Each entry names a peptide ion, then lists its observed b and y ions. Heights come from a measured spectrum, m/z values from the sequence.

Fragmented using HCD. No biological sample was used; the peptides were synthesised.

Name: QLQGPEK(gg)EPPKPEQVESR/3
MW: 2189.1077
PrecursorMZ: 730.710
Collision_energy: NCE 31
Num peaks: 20
175.119 3 y_1
242.150 14 b_2
262.151 19 y_2
370.208 8 b_3
422.712 13 y_7^2+
490.262 5 y_4
535.285 4 y_9^2+
583.812 100 y_10^2+
618.321 6 y_5
648.333 7 y_11^2+
747.363 6 y_6
769.402 9 y_12^2+
833.923 4 y_13^2+
844.416 66 y_7
882.450 28 y_14^2+
910.961 78 y_15^2+
974.990 22 y_16^2+
1031.532 5 y_17^2+
1069.564 9 y_9
1166.616 39 y_10

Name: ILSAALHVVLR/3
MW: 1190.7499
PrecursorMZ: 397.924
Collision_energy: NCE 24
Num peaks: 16
175.119 4 y_1
227.175 11 b_2
288.203 2 y_2
312.203 15 y_5^2+
368.745 8 y_6^2+
387.271 7 y_3
404.264 13 y_7^2+
439.782 13 y_8^2+
483.298 100 y_9^2+
486.340 16 y_4
539.840 39 y_10^2+
623.399 28 y_5
736.483 9 y_6
807.520 7 y_7
878.557 3 y_8
965.589 1 y_9

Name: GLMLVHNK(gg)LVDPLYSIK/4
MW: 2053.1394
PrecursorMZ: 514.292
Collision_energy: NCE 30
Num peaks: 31
147.113 18 y_1
171.113 30 b_2
255.650 2 y_4^2+
260.197 13 y_2
302.153 10 b_3
347.229 25 y_3
360.718 42 y_6^2+
415.237 5 b_4
418.232 4 y_7^2+
504.276 2 b_8^2+
510.292 100 y_4
514.306 49 b_5
560.818 4 b_9^2+
610.353 6 b_10^2+
623.376 16 y_5
628.685 2 y_15^3+
645.377 4 y_10^2+
651.365 3 b_6
667.866 13 b_11^2+
702.398 9 y_11^2+
716.392 6 b_12^2+
720.429 81 y_6
765.408 2 b_7
770.928 10 y_12^2+
772.935 2 b_13^2+
820.462 16 y_13^2+
835.456 39 y_7
877.004 8 y_14^2+
934.524 20 y_8
1047.609 4 y_9
1219.698 2 b_10

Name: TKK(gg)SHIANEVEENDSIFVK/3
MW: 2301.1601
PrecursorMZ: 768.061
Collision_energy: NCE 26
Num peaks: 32
147.113 21 y_1
230.150 10 b_2
246.181 12 y_2
348.693 7 b_5^2+
393.250 24 y_3
405.235 22 b_6^2+
440.754 33 b_7^2+
472.288 8 b_3
497.775 24 b_8^2+
562.296 88 b_9^2+
593.366 14 y_5
611.831 77 b_10^2+
676.352 34 b_11^2+
696.379 18 b_5
708.393 15 y_6
711.841 9 y_12^2+
740.873 18 b_12^2+
809.463 14 b_6
822.436 33 y_7
855.408 14 b_14^2+
872.431 8 y_15^2+
880.500 15 b_7
898.924 18 b_15^2+
951.478 44 y_8
955.466 9 b_16^2+
1029.000 23 b_17^2+
1037.016 28 y_17^2+
1080.521 100 y_9
1123.585 14 b_9
1179.589 37 y_10
1308.632 13 y_11
1493.712 11 y_13

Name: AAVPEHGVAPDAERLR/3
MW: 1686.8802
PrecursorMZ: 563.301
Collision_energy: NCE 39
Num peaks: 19
143.081 23 b_2
175.119 38 y_1
222.656 7 y_3^2+
242.150 9 b_3
288.203 7 y_2
322.696 61 y_5^2+
428.735 15 y_7^2+
444.304 5 y_3
464.254 27 y_8^2+
513.788 14 y_9^2+
542.299 100 y_10^2+
610.828 65 y_11^2+
644.384 18 y_5
675.350 19 y_12^2+
723.876 56 y_13^2+
759.411 3 y_6
856.464 16 y_7
927.501 15 y_8
1083.591 8 y_10

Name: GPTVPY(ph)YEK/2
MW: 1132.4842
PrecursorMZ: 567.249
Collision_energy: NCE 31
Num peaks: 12
147.113 4 y_1
155.081 11 b_2
256.129 23 b_3
355.198 2 b_4
390.154 11 y_5^2+
439.219 5 y_3
439.688 1 y_6^2+
538.739 3 y_8^2+
682.248 3 y_4
779.301 100 y_5
878.370 17 y_6
979.417 10 y_7

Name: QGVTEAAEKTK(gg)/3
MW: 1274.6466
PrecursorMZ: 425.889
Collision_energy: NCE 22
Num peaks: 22
186.087 7 b_2
245.653 8 y_3^2+
261.156 12 y_1
285.156 13 b_3
310.174 8 y_4^2+
345.693 39 y_5^2+
362.203 28 y_2
381.211 59 y_6^2+
386.203 12 b_4
445.733 14 y_7^2+
490.298 41 y_3
496.256 78 y_8^2+
508.256 10 b_10^2+
515.246 53 b_5
545.791 13 y_9^2+
574.301 12 y_10^2+
586.283 50 b_6
619.341 100 y_4
657.320 10 b_7
690.378 69 y_5
761.415 62 y_6
890.458 8 y_7

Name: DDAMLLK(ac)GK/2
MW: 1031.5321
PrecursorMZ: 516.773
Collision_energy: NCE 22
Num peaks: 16
147.113 2 y_1
204.134 19 y_2
231.061 39 b_2
302.098 75 b_3
366.228 4 y_6^2+
374.240 29 y_3
401.746 12 y_7^2+
433.139 32 b_4
459.260 2 y_8^2+
487.324 74 y_4
546.223 23 b_5
600.408 100 y_5
659.307 9 b_6
731.448 56 y_6
802.486 36 y_7
829.412 7 b_7